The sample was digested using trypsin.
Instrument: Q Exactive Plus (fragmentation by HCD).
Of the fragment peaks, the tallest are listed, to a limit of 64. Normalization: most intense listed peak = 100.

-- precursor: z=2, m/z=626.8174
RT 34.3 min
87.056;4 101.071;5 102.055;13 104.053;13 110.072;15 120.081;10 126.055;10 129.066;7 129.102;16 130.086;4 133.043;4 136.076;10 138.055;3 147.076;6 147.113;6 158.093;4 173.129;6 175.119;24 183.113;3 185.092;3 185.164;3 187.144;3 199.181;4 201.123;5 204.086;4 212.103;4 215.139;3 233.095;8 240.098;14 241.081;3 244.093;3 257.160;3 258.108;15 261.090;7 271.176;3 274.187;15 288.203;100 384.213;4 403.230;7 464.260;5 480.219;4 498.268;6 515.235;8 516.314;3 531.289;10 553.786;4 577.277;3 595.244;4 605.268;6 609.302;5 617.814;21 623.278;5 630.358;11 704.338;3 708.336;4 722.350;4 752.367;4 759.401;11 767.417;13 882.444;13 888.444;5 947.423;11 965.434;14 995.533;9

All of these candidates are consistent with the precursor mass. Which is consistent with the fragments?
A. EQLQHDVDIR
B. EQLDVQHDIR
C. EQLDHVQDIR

C

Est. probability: 99%
Assigned peaks: 175.119 y1, 288.203 y2, 403.230 y3, 531.289 y4, 630.358 y5, 767.417 y6, 384.213 y6 2+, 882.444 y7, 995.533 y8, 498.268 y8 2+, 258.108 b2, 623.278 b5, 722.350 b6, 965.434 b8, 158.093 y1-NH3, 271.176 y2-NH3, 553.786 y9-NH3 2+, 240.098 b2-H2O, 241.081 b2-NH3, 605.268 b5-H2O, 704.338 b6-H2O, 947.423 b8-H2O, 102.055 a1, 617.814 precursor-H2O 2+, 244.093 int. QD, 480.219 int. DHVQ, 101.071 Q immonium, 110.072 H immonium